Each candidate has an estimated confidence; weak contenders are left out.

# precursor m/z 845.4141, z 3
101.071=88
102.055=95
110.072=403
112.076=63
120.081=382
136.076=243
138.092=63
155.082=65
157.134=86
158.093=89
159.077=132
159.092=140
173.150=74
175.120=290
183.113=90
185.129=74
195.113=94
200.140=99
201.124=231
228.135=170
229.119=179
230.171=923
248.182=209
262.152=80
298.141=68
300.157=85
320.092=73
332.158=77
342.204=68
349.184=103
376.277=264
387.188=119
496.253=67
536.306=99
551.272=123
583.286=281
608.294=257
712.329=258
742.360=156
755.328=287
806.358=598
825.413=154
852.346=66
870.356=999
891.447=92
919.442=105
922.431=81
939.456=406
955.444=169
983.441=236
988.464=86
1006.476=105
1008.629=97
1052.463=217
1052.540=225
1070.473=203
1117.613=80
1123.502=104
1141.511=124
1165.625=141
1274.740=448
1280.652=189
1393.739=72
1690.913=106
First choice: [+229.1629]-SSM[+15.9949]GM[+15.9949]DISAIDLINIESFSSR (0.99)
Formula: C103[13C]4H177N26[15N]O39S2; Monoisotopic mass: 2533.2243 Da; Mass error: -1.5 ppm; Explained intensity: 75%; Bond coverage: 18 of 20; From protein: Nucleolar protein 56 (NOP56, O00567); Protein positions: 250-270; Order taken from the database: S1-M3
Explained peaks:
y1: 175.120
y2: 262.152
y3: 349.184
y4: 496.253
y5: 583.286
y6: 712.329
y7: 825.413
y8: 939.456
y9: 1052.540
y10: 1165.625
y11: 1280.652
y12: 1393.739
b3: 551.272
b4: 608.294
b5: 755.328
b6: 870.356
b7: 983.441
b8: 1070.473
b9: 1141.511
y1-NH3: 158.093
y3-NH3: 332.158
y8-NH3: 922.431
b6-CH4SO: 806.358
b6-H2O: 852.346
b7-CH4SO: 919.442
b8-CH4SO: 1006.476
b8-H2O: 1052.463
b9-H2O: 1123.502
a7: 955.444
AI-CO internal: 157.134
SA internal: 159.077
IS-H2O internal: 183.113
AI internal: 185.129
IN-CO internal: 200.140
IS internal: 201.124
IN internal: 228.135
DI internal: 229.119
AID internal: 300.157
GM[+15.9949]D internal: 320.092
IDL internal: 342.204
DISA internal: 387.188
Imm-E: 102.055
Imm-F: 120.081
intact tag: 230.171

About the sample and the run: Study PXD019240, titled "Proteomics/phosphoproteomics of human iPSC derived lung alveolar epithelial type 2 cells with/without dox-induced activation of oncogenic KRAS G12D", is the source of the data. Organism(s): Homo sapiens. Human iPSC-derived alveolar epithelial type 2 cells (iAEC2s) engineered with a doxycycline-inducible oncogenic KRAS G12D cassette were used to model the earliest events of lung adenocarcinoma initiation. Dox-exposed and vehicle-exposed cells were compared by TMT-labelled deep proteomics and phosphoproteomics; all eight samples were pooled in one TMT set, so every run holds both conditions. The sample: strain: iPSC line with NKX2-1 GFP and SFTPC tdTomato reporters; material: iPSC-derived alveolar epithelial type 2 cells; genotype: doxycycline-inducible KRAS G12D in AAVS1; extract: whole proteome; tmt mix: doxycycline vs vehicle. Digestion protease: trypsin. The data come from Q Exactive HF-X. These are deconvoluted peaks, so an ion of higher charge, the precursor included, can appear at its 1+ m/z.